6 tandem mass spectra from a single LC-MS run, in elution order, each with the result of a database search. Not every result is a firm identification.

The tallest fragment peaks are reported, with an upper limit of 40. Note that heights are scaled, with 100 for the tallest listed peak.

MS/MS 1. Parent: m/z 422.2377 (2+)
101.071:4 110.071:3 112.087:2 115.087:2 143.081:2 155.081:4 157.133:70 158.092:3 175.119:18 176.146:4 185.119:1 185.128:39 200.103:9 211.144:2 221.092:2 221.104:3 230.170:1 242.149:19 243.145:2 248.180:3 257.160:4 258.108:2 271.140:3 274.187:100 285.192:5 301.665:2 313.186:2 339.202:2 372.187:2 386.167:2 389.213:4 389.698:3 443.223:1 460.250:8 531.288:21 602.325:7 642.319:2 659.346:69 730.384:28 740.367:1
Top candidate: LAGAAADVR
Confidence: 0.99
Modifications: none
Theoretical neutral mass: 842.4610 Da
Backbone bonds with an ion: 8 of 8
Order not fixed by the main ion series: none
Peak annotations: 112.087 imm(R-NH3), 115.087 int. AA-CO, 143.081 int. AA, 157.133 a2, 158.092 y1-NH3, 175.119 y1, 185.128 b2, 200.103 int. AGA, 242.149 b3, 257.160 y2-NH3, 258.108 int. AAD, 271.140 int. AGAA, 274.187 y2, 285.192 a4, 301.665 y6++, 313.186 b4, 372.187 y3-NH3, 389.213 y3, 443.223 y4-NH3, 460.250 y4, 531.288 y5, 602.325 y6, 642.319 y7-NH3, 659.346 y7, 730.384 y8

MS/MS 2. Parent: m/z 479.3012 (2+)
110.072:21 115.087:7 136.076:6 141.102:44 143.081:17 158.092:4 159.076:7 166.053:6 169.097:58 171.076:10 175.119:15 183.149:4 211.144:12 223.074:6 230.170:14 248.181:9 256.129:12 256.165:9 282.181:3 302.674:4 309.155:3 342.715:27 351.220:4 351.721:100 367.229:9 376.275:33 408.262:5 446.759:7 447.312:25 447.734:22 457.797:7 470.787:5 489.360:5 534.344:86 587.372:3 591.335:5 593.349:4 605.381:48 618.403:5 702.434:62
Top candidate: AALPASAK(tmt)
Confidence: 0.99
Modifications: a TMT 6/10/11-plex tag on K8
Theoretical neutral mass: 956.5858 Da
Backbone bonds with an ion: 6 of 7
Order not fixed by the main ion series: none
Peak annotations: 115.087 a2, 141.102 int. PA-CO, 143.081 b2, 159.076 int. AS, 169.097 int. PA, 183.149 int. LP-CO, 211.144 int. LP, 230.170 cleaved tag, 256.129 int. PAS, 256.165 b3, 282.181 int. ALP, 342.715 y5-H2O++, 351.721 y5++, 376.275 y1, 408.262 y6++, 447.312 y2, 470.787 precursor-NH3++, 534.344 y3, 587.372 y4-H2O, 605.381 y4, 702.434 y5

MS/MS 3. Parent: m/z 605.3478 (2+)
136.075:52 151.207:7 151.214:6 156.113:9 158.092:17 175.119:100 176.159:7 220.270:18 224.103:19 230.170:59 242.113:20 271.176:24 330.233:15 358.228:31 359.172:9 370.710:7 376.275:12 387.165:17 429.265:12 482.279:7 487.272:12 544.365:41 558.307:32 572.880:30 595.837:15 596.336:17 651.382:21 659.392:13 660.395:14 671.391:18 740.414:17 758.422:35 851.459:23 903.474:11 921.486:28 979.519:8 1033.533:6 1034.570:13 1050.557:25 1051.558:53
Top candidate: (tmt)-QAELSYLR with an M+1 precursor
Confidence: 0.99
Modifications: a TMT 6/10/11-plex tag on the N-terminus
Theoretical neutral mass: 1207.6764 Da
Backbone bonds with an ion: 7 of 7
Order not fixed by the main ion series: none
Peak annotations: 136.075 imm(Y), 158.092 y1-NH3, 175.119 y1, 230.170 cleaved tag, 271.176 y2-NH3, 330.233 a1, 358.228 b1, 429.265 b2, 558.307 b3, 595.837 precursor-H2O++, 596.336 precursor-NH3++, 651.382 y5, 671.391 b4, 740.414 b5-H2O, 758.422 b5, 851.459 y7, 903.474 b6-H2O, 921.486 b6, 1034.570 b7

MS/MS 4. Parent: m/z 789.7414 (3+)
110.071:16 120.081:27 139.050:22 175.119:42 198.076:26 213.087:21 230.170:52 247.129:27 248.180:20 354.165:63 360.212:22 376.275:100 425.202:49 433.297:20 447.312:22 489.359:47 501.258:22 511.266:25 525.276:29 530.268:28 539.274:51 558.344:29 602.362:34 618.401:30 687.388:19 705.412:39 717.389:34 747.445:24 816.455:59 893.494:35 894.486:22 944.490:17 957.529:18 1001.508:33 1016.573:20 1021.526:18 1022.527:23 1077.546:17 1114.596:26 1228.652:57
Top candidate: (tmt)-LSQEEQGLQ(deam)TEM(ox)EELK(tmt)
Confidence: 0.50
Other contenders: (tmt)-LSQEEQGLQTEM(ox)EELK(tmt) with an M+1 precursor 0.40
The 1 Da shift has two readings: isotope or deamidation.
Peak annotations (top candidate): 230.170 cleaved tag, 376.275 y1, 489.359 y2, 558.344 b3, 618.401 y3, 687.388 b4, 747.445 y4, 894.486 y5, 944.490 b6, 1001.508 b7, 1114.596 b8

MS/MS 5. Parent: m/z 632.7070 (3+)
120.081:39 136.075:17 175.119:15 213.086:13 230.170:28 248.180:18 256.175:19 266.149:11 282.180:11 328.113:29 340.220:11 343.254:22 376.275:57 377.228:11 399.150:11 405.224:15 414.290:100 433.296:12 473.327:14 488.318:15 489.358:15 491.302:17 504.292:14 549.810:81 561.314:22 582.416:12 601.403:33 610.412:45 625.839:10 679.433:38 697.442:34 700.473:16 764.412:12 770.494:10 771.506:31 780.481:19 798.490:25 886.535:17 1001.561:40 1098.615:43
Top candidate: (tmt)-LAPVSTPN(deam)DAVLLTVR
Confidence: 0.90
Modifications: a TMT 6/10/11-plex tag on the N-terminus and deamidation on N8
Theoretical neutral mass: 1895.0931 Da
Backbone bonds with an ion: 12 of 15
Order not fixed by the main ion series: P3-V4, L13-V15
Peak annotations: 175.119 y1, 213.086 int. PN(deam), 230.170 cleaved tag, 256.175 y2-H2O, 328.113 int. PN(deam)D, 343.254 b1, 399.150 int. PN(deam)DA, 414.290 b2, 488.318 y4, 549.810 y10++, 582.416 a4, 601.403 y5, 610.412 b4, 679.433 b5-H2O, 697.442 b5, 700.473 y6, 770.494 a6, 771.506 y7, 780.481 b6-H2O, 798.490 b6, 886.535 y8, 1001.561 y9, 1098.615 y10

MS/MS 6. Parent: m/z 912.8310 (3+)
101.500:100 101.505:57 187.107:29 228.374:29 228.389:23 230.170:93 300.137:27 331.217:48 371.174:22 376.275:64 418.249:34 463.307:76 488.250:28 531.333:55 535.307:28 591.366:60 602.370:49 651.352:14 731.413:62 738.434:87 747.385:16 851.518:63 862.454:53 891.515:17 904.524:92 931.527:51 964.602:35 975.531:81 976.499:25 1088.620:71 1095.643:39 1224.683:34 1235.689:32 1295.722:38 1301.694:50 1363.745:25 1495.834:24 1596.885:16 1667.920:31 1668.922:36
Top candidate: (tmt)-ASFPDLDLSQIPM(ox)AAPVTEEK(tmt) with an M+3 precursor
Confidence: 0.45
Peak annotations: 230.170 cleaved tag, 376.275 y1, 535.307 b3, 747.385 b5, 931.527 y6

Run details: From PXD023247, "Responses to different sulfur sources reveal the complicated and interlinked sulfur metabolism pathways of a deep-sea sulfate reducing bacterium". The sample is from Oceanidesulfovibrio marinus. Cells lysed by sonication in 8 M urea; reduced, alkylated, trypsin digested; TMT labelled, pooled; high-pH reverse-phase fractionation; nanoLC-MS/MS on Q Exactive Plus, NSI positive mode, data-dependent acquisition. Conditions of this sample: run type: fraction series; strain: CS1; material: cells. Digest: trypsin. The mass spectrometer used was Q Exactive Plus, with HCD as the fragmentation method.